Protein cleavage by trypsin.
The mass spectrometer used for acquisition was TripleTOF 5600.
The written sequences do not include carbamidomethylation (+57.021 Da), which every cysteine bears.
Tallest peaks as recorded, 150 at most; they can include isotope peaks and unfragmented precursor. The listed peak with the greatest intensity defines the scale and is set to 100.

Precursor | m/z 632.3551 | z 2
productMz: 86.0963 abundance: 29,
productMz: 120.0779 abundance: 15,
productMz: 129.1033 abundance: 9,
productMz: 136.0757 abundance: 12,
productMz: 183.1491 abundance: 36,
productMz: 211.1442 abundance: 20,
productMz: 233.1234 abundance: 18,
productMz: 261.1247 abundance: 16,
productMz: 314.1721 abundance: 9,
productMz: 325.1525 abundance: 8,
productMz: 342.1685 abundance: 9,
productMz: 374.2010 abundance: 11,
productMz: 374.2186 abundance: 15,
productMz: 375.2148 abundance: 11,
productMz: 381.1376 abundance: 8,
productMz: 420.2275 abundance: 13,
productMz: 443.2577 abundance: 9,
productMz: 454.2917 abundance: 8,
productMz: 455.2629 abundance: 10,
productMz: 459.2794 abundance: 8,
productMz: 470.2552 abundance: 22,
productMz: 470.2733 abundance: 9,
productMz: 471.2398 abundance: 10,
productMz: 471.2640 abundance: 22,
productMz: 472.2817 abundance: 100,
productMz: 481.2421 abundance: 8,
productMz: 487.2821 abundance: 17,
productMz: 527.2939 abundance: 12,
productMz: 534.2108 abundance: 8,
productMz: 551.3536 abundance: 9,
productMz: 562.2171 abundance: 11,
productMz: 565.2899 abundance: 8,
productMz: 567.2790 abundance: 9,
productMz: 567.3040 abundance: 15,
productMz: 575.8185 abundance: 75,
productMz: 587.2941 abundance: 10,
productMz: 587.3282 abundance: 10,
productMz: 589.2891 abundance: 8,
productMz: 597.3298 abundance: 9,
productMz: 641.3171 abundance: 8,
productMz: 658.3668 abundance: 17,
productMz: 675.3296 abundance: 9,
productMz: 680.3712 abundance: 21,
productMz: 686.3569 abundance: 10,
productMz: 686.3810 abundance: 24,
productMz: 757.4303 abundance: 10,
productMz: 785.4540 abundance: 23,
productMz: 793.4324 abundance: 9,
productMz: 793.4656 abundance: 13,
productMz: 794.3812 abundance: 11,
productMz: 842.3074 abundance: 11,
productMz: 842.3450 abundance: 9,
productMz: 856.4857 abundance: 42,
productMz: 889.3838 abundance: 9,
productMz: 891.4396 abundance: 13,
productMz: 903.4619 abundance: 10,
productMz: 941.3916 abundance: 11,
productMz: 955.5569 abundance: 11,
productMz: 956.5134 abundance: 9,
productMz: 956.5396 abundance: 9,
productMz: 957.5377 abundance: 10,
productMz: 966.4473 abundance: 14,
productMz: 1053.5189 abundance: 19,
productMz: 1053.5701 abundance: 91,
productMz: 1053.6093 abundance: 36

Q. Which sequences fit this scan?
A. {"LPPYLIFCIK": "confident"}

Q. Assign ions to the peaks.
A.
| m/z | ion |
|---|---|
| 1053.5701 | y(8) |
| 575.8185 | y(9)(2+) |
| 183.1491 | a(2) |
| 86.0963 | imm(L/I) |
| 470.2552 | y(7)-17(2+) |
| 471.2640 | PPYL internal |
| 680.3712 | y(5) |
| 211.1442 | b(2) |
| 120.0779 | imm(F) |
| 567.3040 | y(4) |
| 793.4656 | y(6) |
| 420.2275 | y(3) |
| 136.0757 | imm(Y) |
| 527.2939 | y(8)(2+) |
| 957.5377 | y(7) iso1 |
| 129.1033 | y(1)-18 |
| 956.5396 | y(7) |

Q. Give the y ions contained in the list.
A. y3, y4, y5, y6, y7, y8 and y9.